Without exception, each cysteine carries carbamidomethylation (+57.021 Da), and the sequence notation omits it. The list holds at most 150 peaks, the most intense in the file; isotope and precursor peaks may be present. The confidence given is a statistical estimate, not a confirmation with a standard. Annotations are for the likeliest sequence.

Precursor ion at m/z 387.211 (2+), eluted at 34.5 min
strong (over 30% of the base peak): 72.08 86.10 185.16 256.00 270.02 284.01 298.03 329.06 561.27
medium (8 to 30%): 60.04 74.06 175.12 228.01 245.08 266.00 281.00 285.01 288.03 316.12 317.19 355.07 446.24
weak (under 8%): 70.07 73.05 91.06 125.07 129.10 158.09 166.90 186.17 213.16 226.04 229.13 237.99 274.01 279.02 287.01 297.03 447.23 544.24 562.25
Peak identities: 175.12 [y1] | 317.19 [y3] | 446.24 [y4] | 561.27 [y5] | 213.16 [b2] | 158.09 [y1-NH3] | 229.13 [y2-NH3] | 544.24 [y5-NH3] | 185.16 [a2] | 72.08 [imm(V)] | 86.10 [imm(L/I)] | 186.17 [a2 isotope]
Best candidate: LVDEAAR (prob. 98%)
Mods: none | Intensity explained: 39% | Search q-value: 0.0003 | From protein: Oligopeptide-binding protein AmiA (amiA, P18791) | Position in protein: 551-557 | Protein's organism: Streptococcus pneumoniae

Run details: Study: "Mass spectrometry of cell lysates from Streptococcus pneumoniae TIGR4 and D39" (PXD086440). The study's record names Streptococcus pneumoniae TIGR4 and Streptococcus pneumoniae D39. The peptides come from proteins digested with trypsin. Mass spectrometer: Q Exactive HF.